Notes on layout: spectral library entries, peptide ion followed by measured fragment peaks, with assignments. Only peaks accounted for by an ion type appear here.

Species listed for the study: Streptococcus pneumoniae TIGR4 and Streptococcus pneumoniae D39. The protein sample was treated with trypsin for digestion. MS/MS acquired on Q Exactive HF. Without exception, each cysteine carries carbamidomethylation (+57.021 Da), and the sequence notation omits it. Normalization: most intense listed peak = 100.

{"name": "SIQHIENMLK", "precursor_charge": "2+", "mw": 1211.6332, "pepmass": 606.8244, "mz_values": [86.0969, 101.0711, 104.0525, 110.0715, 129.1020, 130.0874, 147.1122, 173.1287, 201.1236, 223.1543, 251.1504, 260.1967, 438.2448, 442.7332, 443.2330, 466.2373, 497.7600, 579.3177, 634.3228, 708.3607, 747.4017, 822.4092, 884.4617], "intensity_values": [49, 22, 13, 21, 100, 32, 36, 80, 11, 7, 8, 12, 8, 7, 7, 13, 16, 9, 16, 7, 15, 12, 14], "ion": ["imm. L/I", "imm. Q", "imm. M", "imm. H", "y1-H2O", "y1-NH3", "y1", "a2", "b2", "int HI-CO", "int HI", "y2", "a4", "y7(2+)", "y7(2+) M+1", "b4", "y8-H2O(2+)", "b5", "y5", "b6", "y6", "b7", "y7"]}
Chance of being right: 0.99

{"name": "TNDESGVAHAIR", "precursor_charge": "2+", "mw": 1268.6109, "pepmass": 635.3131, "mz_values": [175.1191, 216.0985, 331.1255, 359.2386, 496.2969, 567.3384, 723.4274, 810.4595], "intensity_values": [58, 60, 28, 43, 62, 100, 74, 87], "ion": ["y1", "b2", "b3", "y3", "y4", "y5", "y7", "y8"]}
Chance of being right: 0.99

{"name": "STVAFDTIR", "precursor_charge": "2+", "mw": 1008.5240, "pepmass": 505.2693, "mz_values": [72.0814, 161.0899, 171.0737, 175.1174, 189.0864, 270.1450, 389.2468, 651.3473, 722.3804, 821.4628], "intensity_values": [100, 32, 38, 43, 26, 56, 55, 45, 70, 31], "ion": ["imm. V", "a2", "b2-H2O", "y1", "b2", "b3-H2O", "y3", "y5", "y6", "y7"]}
Chance of being right: 0.99

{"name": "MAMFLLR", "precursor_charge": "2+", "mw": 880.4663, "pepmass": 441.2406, "mz_values": [104.0529, 203.0853, 271.1783, 401.2888, 548.3539, 679.3972], "intensity_values": [100, 48, 18, 15, 33, 24], "ion": ["imm. M", "b2", "y2-NH3", "y3", "y4", "y5"]}
Chance of being right: 0.98

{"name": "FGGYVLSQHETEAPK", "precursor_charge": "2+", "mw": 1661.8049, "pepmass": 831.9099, "mz_values": [120.0802, 129.1021, 136.0760, 205.0968, 244.1646, 262.1161, 278.1140, 315.2043, 377.1823, 545.2953, 811.3837, 1026.4761, 1139.5658], "intensity_values": [40, 28, 59, 47, 100, 91, 47, 28, 32, 43, 34, 98, 66], "ion": ["imm. F", "y1-H2O", "imm. Y", "b2", "y2", "b3", "int GGY", "y3", "int GGYV", "y5", "y7", "y9", "y10"]}
Chance of being right: 0.99